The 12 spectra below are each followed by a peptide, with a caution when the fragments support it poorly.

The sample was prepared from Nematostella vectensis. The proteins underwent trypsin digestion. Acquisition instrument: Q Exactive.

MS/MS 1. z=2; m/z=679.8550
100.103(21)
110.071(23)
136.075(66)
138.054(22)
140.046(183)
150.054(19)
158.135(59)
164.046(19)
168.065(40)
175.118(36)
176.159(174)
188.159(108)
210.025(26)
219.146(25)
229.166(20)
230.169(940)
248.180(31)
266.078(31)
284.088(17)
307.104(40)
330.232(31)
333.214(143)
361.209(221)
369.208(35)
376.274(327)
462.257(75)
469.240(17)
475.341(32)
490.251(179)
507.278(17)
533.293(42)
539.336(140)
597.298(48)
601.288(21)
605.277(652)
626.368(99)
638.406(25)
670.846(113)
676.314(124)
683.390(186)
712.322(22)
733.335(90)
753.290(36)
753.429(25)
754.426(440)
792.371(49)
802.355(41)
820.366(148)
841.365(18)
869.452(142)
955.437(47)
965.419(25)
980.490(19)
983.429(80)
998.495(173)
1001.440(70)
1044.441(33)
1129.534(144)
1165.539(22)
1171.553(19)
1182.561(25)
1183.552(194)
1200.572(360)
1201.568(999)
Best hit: unassigned

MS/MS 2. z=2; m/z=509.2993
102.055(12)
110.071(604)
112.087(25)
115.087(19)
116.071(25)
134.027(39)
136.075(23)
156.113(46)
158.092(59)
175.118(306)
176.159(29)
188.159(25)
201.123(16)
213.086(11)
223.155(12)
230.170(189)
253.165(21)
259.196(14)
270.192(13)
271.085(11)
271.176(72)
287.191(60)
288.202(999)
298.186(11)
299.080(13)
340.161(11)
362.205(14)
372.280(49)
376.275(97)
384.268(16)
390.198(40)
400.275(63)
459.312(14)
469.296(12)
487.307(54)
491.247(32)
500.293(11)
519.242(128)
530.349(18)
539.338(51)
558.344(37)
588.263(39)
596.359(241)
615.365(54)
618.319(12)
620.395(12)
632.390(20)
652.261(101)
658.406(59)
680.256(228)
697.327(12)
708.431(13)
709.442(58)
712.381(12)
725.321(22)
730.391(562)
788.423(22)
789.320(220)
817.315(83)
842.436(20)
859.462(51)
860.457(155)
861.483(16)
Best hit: [+229.1629]-GLSAGDIR (prob. 95%)
Marked peaks:
112.087	Imm-R-NH3
158.092	y1-NH3
175.118	y1
201.123	LS internal
230.170	whole tag
259.196	a1
270.192	y2-H2O
271.176	y2-NH3
287.191	b1
288.202	y2
372.280	a2
400.275	b2
459.312	a3
469.296	b3-H2O
487.307	b3
500.293	prec-H2O^2
530.349	a4
558.344	b4
615.365	b5
618.319	y6
712.381	b6-H2O
730.391	b6

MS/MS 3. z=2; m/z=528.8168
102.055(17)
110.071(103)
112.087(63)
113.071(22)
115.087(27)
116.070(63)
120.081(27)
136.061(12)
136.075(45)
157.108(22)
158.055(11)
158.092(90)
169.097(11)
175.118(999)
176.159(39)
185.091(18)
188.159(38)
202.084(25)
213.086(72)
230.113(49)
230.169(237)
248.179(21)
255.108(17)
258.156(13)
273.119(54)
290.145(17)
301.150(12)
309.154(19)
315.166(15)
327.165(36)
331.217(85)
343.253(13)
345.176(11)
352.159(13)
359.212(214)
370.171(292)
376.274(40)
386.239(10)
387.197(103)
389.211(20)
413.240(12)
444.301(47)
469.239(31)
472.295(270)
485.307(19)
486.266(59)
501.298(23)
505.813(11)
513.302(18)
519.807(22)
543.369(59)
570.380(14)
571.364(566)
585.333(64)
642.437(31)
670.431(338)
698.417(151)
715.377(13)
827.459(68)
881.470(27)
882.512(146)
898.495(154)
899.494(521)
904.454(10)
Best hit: [+229.1629]-ELVVPDR (prob. 95%)
Marked peaks:
102.055	Imm-E
112.087	Imm-R-NH3
157.108	y1-H2O
158.092	y1-NH3
175.118	y1
185.091	PD-CO internal
213.086	PD internal
230.169	whole tag
273.119	y2-NH3
290.145	y2
331.217	a1
359.212	b1
370.171	y3-NH3
387.197	y3
444.301	a2
469.239	y4-NH3
472.295	b2
486.266	y4
519.807	prec-H2O^2
543.369	a3
571.364	b3
585.333	y5
642.437	a4
670.431	b4
698.417	y6
882.512	b6

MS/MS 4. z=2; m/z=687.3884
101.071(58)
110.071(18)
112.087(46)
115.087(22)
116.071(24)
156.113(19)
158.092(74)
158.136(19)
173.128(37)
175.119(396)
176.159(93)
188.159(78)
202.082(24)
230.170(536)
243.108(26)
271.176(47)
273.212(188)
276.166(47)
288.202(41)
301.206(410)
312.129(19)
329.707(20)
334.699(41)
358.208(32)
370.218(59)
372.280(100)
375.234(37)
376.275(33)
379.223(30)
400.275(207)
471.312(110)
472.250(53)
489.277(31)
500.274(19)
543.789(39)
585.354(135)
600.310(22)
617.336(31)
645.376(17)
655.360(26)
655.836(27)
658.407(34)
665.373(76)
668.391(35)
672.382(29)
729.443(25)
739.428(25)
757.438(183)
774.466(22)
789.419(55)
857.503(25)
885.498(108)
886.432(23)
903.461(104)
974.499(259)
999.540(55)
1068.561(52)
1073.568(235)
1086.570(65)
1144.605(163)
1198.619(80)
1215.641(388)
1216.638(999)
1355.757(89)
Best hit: [+229.1629]-AVANTAQNSLR (prob. 99%)
Marked peaks:
101.071	Imm-Q
112.087	Imm-R-NH3
158.092	y1-NH3
175.119	y1
202.082	NS internal
230.170	whole tag
243.108	QN internal
271.176	y2-NH3
273.212	a1
288.202	y2
301.206	b1
358.208	y3-NH3
372.280	a2
375.234	y3
400.275	b2
471.312	b3
472.250	y4-NH3
489.277	y4
585.354	b4
600.310	y5-NH3
617.336	y5
668.391	b5-H2O
729.443	a6
739.428	b6-H2O
757.438	b6
789.419	y7
857.503	a7
885.498	b7
886.432	y8-NH3
903.461	y8
974.499	y9
999.540	b8
1068.561	b9-H2O
1073.568	y10
1086.570	b9

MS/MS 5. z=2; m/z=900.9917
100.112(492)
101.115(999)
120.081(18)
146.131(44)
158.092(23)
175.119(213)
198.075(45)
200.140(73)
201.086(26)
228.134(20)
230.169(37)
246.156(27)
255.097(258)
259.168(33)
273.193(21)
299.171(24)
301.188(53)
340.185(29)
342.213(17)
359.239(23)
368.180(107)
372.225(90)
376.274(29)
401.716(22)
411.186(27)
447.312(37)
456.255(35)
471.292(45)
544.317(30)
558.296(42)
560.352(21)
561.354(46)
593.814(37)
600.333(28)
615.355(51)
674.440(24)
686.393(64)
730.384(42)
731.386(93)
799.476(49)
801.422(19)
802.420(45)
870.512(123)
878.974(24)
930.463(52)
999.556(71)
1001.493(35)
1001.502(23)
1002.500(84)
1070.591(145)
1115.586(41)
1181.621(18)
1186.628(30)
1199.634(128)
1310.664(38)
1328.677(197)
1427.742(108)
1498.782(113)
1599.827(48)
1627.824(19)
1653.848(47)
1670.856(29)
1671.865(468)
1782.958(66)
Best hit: not identified

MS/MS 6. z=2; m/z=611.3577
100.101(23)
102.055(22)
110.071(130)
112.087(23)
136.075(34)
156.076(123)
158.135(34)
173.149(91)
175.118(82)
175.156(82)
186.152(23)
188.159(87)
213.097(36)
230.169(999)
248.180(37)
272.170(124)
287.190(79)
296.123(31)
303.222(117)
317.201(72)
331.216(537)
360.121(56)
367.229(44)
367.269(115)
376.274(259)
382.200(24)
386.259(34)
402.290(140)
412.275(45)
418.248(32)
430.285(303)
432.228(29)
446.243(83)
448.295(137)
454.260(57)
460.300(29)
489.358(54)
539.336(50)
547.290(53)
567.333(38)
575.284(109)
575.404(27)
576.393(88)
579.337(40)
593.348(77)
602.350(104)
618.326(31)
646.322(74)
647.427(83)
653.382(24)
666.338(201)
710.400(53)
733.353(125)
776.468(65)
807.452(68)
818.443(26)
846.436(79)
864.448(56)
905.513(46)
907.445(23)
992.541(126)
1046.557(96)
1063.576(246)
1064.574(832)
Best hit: [+229.1629]-SEEASLK[+229.1629] (prob. 90%)
Marked peaks:
102.055	Imm-E
230.169	whole tag
317.201	b1
376.274	y1
418.248	a2
446.243	b2
489.358	y2
547.290	a3
575.284	b3
576.393	y3
602.350	prec-H2O^2
618.326	a4
646.322	b4
647.427	y4
733.353	b5
776.468	y5
818.443	a6
846.436	b6
905.513	y6

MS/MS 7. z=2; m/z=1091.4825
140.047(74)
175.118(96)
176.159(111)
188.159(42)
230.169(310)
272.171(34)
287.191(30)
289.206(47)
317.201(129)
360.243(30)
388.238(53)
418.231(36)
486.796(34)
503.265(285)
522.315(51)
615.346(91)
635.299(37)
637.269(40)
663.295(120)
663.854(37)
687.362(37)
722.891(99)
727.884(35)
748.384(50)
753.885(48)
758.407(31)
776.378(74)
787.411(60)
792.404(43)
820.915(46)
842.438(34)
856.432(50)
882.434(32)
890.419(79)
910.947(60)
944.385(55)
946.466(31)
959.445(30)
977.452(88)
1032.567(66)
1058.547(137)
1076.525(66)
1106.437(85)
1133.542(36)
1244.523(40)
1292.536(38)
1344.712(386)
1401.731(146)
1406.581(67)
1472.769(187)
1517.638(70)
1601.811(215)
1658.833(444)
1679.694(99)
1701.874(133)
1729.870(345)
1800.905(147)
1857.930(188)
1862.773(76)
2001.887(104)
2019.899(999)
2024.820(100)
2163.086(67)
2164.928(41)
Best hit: unknown

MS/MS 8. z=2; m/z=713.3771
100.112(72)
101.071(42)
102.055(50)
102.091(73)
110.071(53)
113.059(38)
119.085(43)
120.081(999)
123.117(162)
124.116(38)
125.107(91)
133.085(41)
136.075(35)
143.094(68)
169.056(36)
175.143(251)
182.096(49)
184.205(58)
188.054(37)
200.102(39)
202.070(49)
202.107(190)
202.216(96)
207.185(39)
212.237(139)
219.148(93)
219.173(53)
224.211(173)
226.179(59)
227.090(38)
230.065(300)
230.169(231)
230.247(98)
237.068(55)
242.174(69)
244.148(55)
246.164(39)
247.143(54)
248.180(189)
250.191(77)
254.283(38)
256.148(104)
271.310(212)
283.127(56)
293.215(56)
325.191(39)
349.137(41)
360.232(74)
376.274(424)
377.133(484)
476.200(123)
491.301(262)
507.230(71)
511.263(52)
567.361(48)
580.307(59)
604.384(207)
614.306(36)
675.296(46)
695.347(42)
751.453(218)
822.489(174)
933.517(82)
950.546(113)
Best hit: not identified

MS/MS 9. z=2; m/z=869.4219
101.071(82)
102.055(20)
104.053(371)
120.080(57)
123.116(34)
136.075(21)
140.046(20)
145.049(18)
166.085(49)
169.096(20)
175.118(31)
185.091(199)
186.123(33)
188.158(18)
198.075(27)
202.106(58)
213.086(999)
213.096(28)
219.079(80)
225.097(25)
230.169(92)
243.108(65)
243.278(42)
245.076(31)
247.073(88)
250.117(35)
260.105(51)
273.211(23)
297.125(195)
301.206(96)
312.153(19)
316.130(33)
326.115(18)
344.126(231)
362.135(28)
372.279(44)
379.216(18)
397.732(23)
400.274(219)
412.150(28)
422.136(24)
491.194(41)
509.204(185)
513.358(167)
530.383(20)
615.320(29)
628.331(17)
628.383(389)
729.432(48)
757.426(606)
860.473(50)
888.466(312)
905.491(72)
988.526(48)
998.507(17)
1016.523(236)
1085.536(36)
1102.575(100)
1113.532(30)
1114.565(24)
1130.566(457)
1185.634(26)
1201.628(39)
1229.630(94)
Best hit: [+229.1629]-AVIDEMQNVPDMF (prob. 99%)
Marked peaks:
101.071	Imm-Q
102.055	Imm-E
104.053	Imm-M
120.080	Imm-F
166.085	y1
185.091	PD-CO internal
213.086	PD internal
219.079	DM-CO internal
230.169	whole tag
243.108	QN internal
245.076	DE internal
247.073	DM internal
260.105	MQ internal
273.211	a1
297.125	y2
301.206	b1
312.153	VPD internal
344.126	PDM internal
372.279	a2
400.274	b2
412.150	y3
491.194	y4-H2O
509.204	y4
513.358	b3
628.383	b4
729.432	a5
757.426	b5
860.473	a6
888.466	b6
988.526	a7
998.507	b7-H2O
1016.523	b7
1102.575	a8
1113.532	b8-NH3
1130.566	b8
1229.630	b9

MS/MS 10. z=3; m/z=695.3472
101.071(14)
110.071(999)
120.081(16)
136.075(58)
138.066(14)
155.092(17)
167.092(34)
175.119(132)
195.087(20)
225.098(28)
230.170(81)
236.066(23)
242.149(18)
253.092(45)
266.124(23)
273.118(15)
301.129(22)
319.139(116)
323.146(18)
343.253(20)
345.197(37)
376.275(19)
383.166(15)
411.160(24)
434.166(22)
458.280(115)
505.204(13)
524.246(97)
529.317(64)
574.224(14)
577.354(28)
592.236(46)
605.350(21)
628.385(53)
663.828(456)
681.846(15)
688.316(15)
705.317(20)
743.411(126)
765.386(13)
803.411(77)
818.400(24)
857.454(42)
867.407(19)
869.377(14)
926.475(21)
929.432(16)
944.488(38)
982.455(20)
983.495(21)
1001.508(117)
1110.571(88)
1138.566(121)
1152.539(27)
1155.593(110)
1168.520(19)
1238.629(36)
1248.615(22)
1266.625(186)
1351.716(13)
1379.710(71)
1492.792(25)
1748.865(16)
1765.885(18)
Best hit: unknown

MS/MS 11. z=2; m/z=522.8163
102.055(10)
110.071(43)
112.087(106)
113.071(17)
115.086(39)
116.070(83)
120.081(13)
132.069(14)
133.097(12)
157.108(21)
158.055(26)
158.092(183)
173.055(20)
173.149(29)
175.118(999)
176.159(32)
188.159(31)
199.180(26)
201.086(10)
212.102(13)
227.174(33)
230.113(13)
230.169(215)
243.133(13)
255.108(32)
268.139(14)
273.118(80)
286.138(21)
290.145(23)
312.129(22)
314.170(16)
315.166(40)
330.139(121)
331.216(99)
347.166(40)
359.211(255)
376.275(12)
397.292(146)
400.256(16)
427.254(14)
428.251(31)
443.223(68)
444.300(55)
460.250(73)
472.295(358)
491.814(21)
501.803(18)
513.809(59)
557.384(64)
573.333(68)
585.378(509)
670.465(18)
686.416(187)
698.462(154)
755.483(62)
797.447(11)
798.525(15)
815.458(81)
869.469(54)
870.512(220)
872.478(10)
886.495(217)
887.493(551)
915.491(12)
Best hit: [+229.1629]-EIIVADR (prob. 50%)
Marked peaks:
102.055	Imm-E
112.087	Imm-R-NH3
157.108	y1-H2O
158.092	y1-NH3
175.118	y1
199.180	II-CO internal
227.174	II internal
230.169	whole tag
273.118	y2-NH3
286.138	VAD internal
290.145	y2
331.216	a1
359.211	b1
443.223	y4-NH3
444.300	a2
460.250	y4
472.295	b2
513.809	prec-H2O^2
557.384	a3
573.333	y5
585.378	b3
686.416	y6
755.483	b5
870.512	b6

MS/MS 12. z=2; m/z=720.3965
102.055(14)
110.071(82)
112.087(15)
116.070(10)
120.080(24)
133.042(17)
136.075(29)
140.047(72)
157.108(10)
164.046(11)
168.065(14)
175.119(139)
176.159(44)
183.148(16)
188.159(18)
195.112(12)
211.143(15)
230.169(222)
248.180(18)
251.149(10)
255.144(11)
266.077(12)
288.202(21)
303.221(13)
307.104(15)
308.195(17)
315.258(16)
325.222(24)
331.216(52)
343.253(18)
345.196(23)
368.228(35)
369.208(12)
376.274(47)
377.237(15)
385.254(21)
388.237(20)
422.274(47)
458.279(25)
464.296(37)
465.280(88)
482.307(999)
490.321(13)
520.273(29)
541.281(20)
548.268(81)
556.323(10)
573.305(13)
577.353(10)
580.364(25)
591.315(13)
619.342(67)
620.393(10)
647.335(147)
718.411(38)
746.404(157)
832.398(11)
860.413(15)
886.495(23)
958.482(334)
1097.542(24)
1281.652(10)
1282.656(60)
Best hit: [+229.1629]-TGC[+57.0215]VVPDPPIR (prob. 98%)
Marked peaks:
112.087	Imm-R-NH3
133.042	Imm-C(cam)
157.108	y1-H2O
175.119	y1
183.148	PI-CO internal
195.112	PP internal
211.143	PI internal
230.169	whole tag
288.202	y2
303.221	a1
308.195	PPI internal
331.216	b1
368.228	y3-NH3
385.254	y3
388.237	b2
464.296	y4-H2O
465.280	y4-NH3
482.307	y4
520.273	a3
548.268	b3
619.342	a4
647.335	b4
718.411	a5
746.404	b5
958.482	b7